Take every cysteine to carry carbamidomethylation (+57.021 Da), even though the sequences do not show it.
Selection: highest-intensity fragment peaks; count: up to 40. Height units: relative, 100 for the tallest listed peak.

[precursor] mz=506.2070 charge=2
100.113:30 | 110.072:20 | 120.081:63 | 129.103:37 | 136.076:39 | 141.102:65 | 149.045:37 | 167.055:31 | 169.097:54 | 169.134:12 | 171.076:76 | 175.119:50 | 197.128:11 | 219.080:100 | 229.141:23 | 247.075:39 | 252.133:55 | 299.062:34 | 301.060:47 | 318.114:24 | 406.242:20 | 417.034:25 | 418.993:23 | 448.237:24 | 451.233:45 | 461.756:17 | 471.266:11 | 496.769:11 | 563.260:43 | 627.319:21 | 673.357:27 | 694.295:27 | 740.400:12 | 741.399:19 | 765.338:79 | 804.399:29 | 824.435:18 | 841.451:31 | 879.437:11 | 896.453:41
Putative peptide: DMAMDLCR [0.99]
Modified residues: only the fixed ones; Formula: C38H66N12O14S3; Calculated monoisotopic mass: 1010.3984 Da; Share of listed intensity explained: 28%; Protein match: Multifunctional procollagen lysine hydroxylase and glycosyltransferase LH3 (PLOD3, O60568); Position in protein: 373-380; Organism: Homo sapiens; Neutral mass: 1010.399 Da; Residues whose order the peaks leave open: D1-M2, L6-C7
Peak annotations:
175.12,y1
448.24,y3
563.26,y4
694.30,y5
765.34,y6
247.08,b2
318.11,b3
219.08,a2

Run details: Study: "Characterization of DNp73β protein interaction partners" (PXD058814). Species of origin: Homo sapiens. Conditions of this sample: strain: Saos-2; material: cells; extract: co-immunoprecipitate. Protease for the digest: trypsin. Precursors were fragmented using HCD; instrument: Q Exactive HF.